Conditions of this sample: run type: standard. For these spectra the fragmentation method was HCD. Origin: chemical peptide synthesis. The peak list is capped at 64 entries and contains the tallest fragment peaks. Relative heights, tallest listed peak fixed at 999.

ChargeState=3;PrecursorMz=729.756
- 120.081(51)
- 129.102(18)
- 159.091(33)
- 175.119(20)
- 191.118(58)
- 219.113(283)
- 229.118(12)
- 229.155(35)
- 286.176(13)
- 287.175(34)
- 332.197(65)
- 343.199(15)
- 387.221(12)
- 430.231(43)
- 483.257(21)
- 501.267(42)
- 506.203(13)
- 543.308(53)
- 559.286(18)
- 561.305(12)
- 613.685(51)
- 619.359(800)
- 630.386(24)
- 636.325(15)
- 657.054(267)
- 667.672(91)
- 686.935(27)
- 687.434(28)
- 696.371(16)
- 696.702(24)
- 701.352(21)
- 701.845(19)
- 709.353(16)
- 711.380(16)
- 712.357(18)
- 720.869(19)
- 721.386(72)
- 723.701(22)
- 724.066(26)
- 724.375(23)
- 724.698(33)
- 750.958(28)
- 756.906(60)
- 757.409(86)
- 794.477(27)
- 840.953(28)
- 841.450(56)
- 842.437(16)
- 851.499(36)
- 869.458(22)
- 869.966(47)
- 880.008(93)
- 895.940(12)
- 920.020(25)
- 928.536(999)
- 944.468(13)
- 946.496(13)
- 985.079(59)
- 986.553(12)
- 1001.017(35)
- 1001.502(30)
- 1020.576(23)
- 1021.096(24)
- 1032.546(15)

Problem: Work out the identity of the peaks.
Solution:
- y1, 175.119
- y11(2+), 630.386
- y12(2+), 686.935
- y13(2+), 750.958
- y14(2+), 794.477
- y15(2+), 851.499
- y16(2+), 880.008
- y17(2+), 928.536
- y17(3+), 619.359
- y18(2+), 985.079
- y18(3+), 657.054
- b2, 219.113
- b3, 332.197
- y17-NH3(2+), 920.020
- b14-NH3(2+), 696.371
- a2, 191.118
- F immonium, 120.081
- y12(2+) isotope, 687.434

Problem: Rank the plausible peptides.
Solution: FALPGNSQLGLRPGQHLILR (confident, 99%)